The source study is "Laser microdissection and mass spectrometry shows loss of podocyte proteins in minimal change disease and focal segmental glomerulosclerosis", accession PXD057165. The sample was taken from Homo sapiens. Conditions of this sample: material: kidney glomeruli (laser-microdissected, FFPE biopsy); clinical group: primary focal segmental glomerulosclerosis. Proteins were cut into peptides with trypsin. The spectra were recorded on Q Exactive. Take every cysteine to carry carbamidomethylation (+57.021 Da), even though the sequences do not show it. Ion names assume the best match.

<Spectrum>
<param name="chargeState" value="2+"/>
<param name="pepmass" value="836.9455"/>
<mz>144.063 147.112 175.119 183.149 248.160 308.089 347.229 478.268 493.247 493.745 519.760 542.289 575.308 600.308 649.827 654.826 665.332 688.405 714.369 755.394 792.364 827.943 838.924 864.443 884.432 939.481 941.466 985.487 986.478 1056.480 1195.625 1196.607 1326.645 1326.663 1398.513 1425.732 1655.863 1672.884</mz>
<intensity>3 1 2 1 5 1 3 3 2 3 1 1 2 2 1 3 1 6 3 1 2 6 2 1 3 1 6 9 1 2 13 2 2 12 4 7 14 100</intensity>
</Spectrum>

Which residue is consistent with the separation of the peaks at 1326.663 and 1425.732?
The difference is 99.069, which corresponds to valine (V), residue mass 99.068.

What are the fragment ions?
* 147.11 = y1
* 248.16 = y2
* 347.23 = y3
* 478.27 = y4
* 688.41 = y6
* 600.31 = b6
* 884.43 = b8
* 985.49 = b9
* 493.25 = b9++
* 1195.63 = b11
* 1326.66 = b12
* 1425.73 = b13
* 654.83 = b12-H2O++
* 827.94 = precursor-H2O++
* 1672.88 = precursor

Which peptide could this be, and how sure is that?
#1 ITGGRDFHTPIMVTK | 0.99

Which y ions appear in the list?
y1, y2, y3, y4 and y6.